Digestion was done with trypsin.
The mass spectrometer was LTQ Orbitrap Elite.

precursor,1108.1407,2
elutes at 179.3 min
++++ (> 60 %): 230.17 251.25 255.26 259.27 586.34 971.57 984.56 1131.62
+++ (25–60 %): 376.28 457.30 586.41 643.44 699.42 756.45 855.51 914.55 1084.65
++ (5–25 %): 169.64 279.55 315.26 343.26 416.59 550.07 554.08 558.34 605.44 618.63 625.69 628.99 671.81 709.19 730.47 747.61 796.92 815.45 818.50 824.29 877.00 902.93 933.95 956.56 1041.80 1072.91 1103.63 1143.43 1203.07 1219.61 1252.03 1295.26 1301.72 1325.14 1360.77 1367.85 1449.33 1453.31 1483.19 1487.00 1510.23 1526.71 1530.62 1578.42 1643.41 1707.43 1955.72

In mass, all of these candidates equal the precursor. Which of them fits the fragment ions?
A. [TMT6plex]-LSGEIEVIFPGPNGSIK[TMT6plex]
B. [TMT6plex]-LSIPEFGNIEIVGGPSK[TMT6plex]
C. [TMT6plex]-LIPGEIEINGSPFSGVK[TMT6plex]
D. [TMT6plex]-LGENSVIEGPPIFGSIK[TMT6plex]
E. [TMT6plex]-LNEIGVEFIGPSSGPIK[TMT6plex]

Best fit: E
Totals of matched b and y ions: 2 for A, 2 for B, 2 for C, 2 for D and 17 for E.

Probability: 99%
Annotation:
| m/z | ion |
|---|---|
| 376.28 | y_1 +K[TMT6plex] |
| 586.41 | y_3 +PI |
| 643.44 | y_4 +G |
| 730.47 | y_5 +S |
| 914.55 | y_7 +PS |
| 971.57 | y_8 +G |
| 1084.65 | y_9 +I |
| 1360.77 | y_11 +EF |
| 343.26 | b_1 +[TMT6plex]-L |
| 457.30 | b_2 +N |
| 586.34 | b_3 +E |
| 699.42 | b_4 +I |
| 756.45 | b_5 +G |
| 855.51 | b_6 +V |
| 984.56 | b_7 +E |
| 1131.62 | b_8 +F |
| 1301.72 | b_10 +IG |
| 315.26 | a_1 |
| 558.34 | a_3 |
| 956.56 | a_7 |
| 1103.63 | a_8 |
| 230.17 | cleaved tag |